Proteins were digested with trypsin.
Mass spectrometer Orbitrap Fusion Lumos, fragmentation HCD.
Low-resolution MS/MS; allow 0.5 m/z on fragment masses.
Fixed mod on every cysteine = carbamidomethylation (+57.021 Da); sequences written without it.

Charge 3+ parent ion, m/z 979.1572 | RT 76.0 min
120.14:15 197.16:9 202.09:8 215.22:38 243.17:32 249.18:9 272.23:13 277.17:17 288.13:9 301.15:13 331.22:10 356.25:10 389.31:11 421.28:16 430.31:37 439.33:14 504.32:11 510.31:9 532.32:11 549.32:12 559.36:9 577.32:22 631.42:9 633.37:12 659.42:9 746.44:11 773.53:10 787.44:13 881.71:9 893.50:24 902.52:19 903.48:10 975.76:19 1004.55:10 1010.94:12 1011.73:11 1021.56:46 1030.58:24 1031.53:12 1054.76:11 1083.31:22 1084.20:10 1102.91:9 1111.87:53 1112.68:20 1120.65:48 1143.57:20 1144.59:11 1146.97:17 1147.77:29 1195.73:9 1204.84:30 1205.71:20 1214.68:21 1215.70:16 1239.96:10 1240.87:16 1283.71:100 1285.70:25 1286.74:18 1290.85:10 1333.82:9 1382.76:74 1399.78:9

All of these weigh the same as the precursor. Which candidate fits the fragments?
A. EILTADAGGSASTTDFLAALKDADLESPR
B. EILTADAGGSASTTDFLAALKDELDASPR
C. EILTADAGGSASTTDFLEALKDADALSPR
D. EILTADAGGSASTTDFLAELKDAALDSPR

B = EILTADAGGSASTTDFLAALKDELDASPR.

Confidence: very strong
Explained peaks: 120.14 = imm. F; 215.22 = a2; 243.17 = b2; 272.23 = y2; 356.25 = b3; 430.31 = y4; 439.33 = b4-H2O; 510.31 = b5-H2O; 773.53 = y14 2+; 787.44 = y7; 881.71 = y16 2+; 902.52 = y8; 903.48 = y8 iso1; 975.76 = y18 2+; 1010.94 = y19 2+; 1030.58 = y9; 1031.53 = y9 iso1; 1054.76 = y20 2+; 1083.31 = y21 2+; 1111.87 = y22 2+; 1143.57 = y10; 1144.59 = y10 iso1; 1146.97 = y23 2+; 1204.84 = y24 2+; 1214.68 = y11; 1215.70 = y11 iso1; 1285.70 = y12; 1286.74 = y12 iso1; 1290.85 = y26 2+